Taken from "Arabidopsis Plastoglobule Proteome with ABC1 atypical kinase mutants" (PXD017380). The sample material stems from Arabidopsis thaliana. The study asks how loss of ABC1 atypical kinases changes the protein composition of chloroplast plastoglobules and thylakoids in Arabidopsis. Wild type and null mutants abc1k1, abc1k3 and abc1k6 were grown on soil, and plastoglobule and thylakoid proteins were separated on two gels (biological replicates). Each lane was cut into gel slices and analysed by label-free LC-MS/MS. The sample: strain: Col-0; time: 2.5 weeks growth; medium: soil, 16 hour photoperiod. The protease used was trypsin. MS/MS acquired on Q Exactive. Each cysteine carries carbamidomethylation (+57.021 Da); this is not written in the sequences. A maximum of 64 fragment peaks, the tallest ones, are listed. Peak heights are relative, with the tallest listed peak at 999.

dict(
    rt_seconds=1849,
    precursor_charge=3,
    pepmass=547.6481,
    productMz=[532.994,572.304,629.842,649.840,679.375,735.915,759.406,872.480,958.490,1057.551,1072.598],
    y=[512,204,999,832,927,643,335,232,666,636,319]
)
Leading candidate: AVLVGESLIKQSDPGK 90%
Mods: none | Formula: C72H125N19O24 | Calculated monoisotopic mass: 1639.9145 Da | Bond coverage: 6 of 15 | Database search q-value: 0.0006 | Neutral mass: 1639.922 Da
Ion assignments:
629.842	y12^2+
679.375	y13^2+
735.915	y14^2+
759.406	y7
1072.598	y10
872.480	y8